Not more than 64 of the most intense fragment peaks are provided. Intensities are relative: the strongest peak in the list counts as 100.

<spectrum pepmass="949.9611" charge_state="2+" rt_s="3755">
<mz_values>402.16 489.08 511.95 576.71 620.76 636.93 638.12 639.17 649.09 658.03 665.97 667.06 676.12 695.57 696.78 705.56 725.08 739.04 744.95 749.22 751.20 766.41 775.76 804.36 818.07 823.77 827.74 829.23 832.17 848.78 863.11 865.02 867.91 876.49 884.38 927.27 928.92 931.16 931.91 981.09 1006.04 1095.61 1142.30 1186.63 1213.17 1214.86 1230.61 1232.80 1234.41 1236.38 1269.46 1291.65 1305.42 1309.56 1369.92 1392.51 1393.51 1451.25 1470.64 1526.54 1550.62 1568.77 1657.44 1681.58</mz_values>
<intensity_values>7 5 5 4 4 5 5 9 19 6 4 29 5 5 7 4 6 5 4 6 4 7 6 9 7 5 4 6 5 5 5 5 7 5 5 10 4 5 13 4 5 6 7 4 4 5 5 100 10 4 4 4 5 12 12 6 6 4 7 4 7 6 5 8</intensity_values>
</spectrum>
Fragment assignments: y(12) (1232.80), b(5) (667.06), b(5)-H2O (649.09), y(13) (1369.92), b(11) (1309.56), y(8) (804.36), a(5) (639.17), b(15) (1681.58), b(14)-H2O (1550.62), y(14) (1470.64), b(12)-H2O (1392.51), b(12)-H2O M+1 (1393.51), b(14) (1568.77), y(5) (489.08), b(11)-H2O (1291.65)
Best hit: C[+125.0477]TVTHPESDTLTGTIAK (high, 99%)
Mods: N-ethylmaleimide on C1
Elemental formula: C80H131N21O30S
Theoretical neutral mass: 1897.9091 Da
Precursor mass error: -0.8 ppm
Intensity explained: 47%
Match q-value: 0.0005
Measured neutral mass: 1897.908 Da
Residues whose order the peaks leave open: C1-V3, P6-D9, T10-L11, G13-T14, A16-K17

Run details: Digestion protease: trypsin. Measured on Orbitrap Fusion Lumos (CID). MS2 resolution: low (0.5 m/z tolerance).